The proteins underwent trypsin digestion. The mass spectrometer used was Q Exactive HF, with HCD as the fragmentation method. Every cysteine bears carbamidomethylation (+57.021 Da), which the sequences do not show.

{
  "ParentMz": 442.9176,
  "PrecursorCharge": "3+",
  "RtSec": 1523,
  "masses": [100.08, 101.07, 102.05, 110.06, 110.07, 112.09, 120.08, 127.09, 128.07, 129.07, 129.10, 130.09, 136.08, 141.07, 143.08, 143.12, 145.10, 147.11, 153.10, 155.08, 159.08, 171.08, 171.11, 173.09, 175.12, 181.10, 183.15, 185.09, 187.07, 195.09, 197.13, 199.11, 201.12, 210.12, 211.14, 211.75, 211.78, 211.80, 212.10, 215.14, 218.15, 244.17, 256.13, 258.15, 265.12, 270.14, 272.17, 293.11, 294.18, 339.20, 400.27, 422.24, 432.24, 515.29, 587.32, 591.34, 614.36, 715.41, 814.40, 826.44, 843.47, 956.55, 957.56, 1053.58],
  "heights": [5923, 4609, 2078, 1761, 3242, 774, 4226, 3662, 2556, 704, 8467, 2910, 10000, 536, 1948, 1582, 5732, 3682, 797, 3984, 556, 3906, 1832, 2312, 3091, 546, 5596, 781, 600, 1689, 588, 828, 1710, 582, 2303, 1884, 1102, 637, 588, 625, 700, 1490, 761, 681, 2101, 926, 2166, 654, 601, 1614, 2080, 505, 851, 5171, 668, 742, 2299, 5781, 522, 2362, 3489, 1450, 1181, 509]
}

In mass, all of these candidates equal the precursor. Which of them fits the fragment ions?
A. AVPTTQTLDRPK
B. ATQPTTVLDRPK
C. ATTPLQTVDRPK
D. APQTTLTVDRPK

ATTPLQTVDRPK, candidate C.

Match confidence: 0.99
Assignments: 129.10 y1-H2O; 715.41 y6; 145.10 a2; 515.29 y4; 101.07 immonium Q; 155.08 b2-H2O; 147.11 y1; 843.47 y7; 130.09 y1-NH3; 826.44 y7-NH3; 173.09 b2; 614.36 y5; 400.27 y3; 339.20 int. PLQ; 244.17 y2; 956.55 y8; 112.09 immonium R-NH3; 256.13 b3-H2O; 258.15 y4²⁺; 422.24 y7²⁺